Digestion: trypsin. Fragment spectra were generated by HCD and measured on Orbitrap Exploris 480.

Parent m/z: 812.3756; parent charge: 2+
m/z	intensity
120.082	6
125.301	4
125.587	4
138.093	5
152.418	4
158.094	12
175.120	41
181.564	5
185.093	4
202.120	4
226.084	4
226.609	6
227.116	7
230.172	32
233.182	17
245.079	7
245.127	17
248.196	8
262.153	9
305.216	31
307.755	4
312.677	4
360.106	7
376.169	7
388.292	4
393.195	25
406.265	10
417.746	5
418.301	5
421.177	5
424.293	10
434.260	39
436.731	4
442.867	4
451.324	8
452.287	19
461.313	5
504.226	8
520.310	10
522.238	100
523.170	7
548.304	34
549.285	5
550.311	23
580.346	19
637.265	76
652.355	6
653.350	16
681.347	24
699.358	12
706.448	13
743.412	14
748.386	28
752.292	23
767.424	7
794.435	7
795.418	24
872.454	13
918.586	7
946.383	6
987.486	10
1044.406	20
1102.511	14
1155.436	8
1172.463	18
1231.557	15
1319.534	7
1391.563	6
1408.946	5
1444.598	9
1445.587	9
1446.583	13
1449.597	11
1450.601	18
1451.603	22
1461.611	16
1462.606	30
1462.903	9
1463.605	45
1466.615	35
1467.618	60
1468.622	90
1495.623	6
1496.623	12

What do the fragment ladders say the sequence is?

The precursor at m/z 812.3756 with charge 2+ has a neutral mass of 1622.737 Da.

y ions, from the C-terminus, starting at water plus a proton (19.018):
y1 175.120: +156.102 = R
y2 262.153: +87.033 = S
y3 393.195: +131.042 = M
y4 522.238: +129.043 = E
y5 637.265: +115.027 = D
y6 752.292: +115.027 = D
y8 1044.406: +292.114 = maybe E + Y; order not shown
y9 1172.463: +128.057 = Q
Last y ion to whole peptide (MH+): 451.28 = F with the terminal +304.21

b series from the N-terminal end, starting value H+ (1.007):
b1 452.287: +451.280 = F with the terminal +304.21
b2 580.346: +128.059 = Q
b3 743.412: +163.066 = Y
b4 872.454: +129.042 = E
b5 987.486: +115.032 = D
b6 1102.511: +115.025 = D
b7 1231.557: +129.046 = E
The whole peptide (MH+ - H2O) lies 374.18 above the last b ion, matching a gap that this step does not resolve

For the matched peptide, [+304.2071]-FQYEDDEMSR, the calculated mass is 1622.721 Da.

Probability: 0.99
Marked peaks:
imm F 120.082
y1-NH3 158.094
y1 175.120
y2-NH3 245.127
y2 262.153
intact tag 305.216
EDD internal 360.106
y3-NH3 376.169
y3 393.195
QYE internal 421.177
a1 424.293
b1 452.287
y4-H2O 504.226
y4 522.238
YEDD internal 523.170
b2 580.346
y5 637.265
b3 743.412
y6 752.292
b4 872.454
b5 987.486
y8 1044.406
b6 1102.511
y9-NH3 1155.436
y9 1172.463
b7 1231.557